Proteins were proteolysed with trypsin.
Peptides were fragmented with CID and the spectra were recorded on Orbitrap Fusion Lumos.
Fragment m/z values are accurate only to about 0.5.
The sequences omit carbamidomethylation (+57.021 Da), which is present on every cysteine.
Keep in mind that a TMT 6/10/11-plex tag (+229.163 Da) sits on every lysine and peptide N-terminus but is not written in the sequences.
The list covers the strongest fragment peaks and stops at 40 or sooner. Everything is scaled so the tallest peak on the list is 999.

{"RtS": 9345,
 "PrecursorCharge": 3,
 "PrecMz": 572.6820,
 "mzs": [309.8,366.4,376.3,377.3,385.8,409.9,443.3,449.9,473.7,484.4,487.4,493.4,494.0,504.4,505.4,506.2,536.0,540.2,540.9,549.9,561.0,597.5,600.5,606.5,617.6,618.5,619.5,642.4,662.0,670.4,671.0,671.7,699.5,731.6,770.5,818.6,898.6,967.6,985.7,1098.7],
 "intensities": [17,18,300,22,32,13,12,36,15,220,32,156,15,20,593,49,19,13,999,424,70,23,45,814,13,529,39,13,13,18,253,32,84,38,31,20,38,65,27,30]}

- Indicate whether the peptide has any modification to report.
  None.

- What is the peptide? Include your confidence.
  1. DQLIAQSLLEK | 99%

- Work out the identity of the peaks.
  376.3,y1 +K
505.4,y2 +E
618.5,y3 +L
731.6,y4 +L
818.6,y5 +S
699.5,b4
770.5,b5 +A
385.8,b5^2
898.6,b6 +Q
449.9,b6^2
985.7,b7 +S
493.4,b7^2
1098.7,b8 +L
549.9,b8^2
606.5,b9^2 +L
671.0,b10^2 +E
487.4,y2-H2O
600.5,y3-H2O
967.6,b7-H2O
484.4,b7-H2O^2
540.9,b8-H2O^2
597.5,b9-H2O^2
377.3,y1 M+1
506.2,y2 M+1
619.5,y3 M+1

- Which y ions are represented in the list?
  y1, y2, y3, y4 and y5.

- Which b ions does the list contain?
  b4, b5, b6, b7, b8, b9 and b10.